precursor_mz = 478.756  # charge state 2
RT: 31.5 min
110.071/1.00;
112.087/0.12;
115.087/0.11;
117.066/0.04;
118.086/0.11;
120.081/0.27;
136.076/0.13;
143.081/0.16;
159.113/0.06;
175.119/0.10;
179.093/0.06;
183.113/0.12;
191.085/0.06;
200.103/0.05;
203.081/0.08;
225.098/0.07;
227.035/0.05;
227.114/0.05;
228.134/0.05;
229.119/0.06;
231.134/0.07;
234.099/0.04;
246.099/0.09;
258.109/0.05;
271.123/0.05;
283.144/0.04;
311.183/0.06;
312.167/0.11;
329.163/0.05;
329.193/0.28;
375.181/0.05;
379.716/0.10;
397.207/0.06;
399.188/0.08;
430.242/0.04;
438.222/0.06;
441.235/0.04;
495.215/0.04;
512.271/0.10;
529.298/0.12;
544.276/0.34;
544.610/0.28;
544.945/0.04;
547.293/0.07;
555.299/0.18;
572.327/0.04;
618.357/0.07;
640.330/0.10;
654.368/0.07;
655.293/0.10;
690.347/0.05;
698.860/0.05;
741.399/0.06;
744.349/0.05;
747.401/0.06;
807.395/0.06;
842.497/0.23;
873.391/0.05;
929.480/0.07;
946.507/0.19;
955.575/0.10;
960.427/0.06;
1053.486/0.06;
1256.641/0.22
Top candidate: LPTEAQAQV
Assignment confidence: 90%
Chemical formula: C41H69N11O15; Calculated monoisotopic mass: 955.4975 Da; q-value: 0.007; Source protein: CREB-regulated transcription coactivator 3 (CRTC3, Q6UUV7); Position in protein: 434-442; Residues whose order the peaks leave open: L1-E4, A7-Q8
Interpreted peaks:
- 118.086: y1
- 512.271: b5
- 640.330: b6
- 229.119: y2-NH3
- 228.134: y2-H2O
- 441.235: b4

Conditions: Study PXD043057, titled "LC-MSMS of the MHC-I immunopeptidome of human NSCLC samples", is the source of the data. Sample source (organism): Homo sapiens. Recorded for this sample: material: lung tumor tissue; clinical group: non-small cell lung carcinoma; extract: MHC class I immunoprecipitation (W6/32), eluted peptides. These peptides were analyzed without prior protease digestion. Which instrument? orbitrap.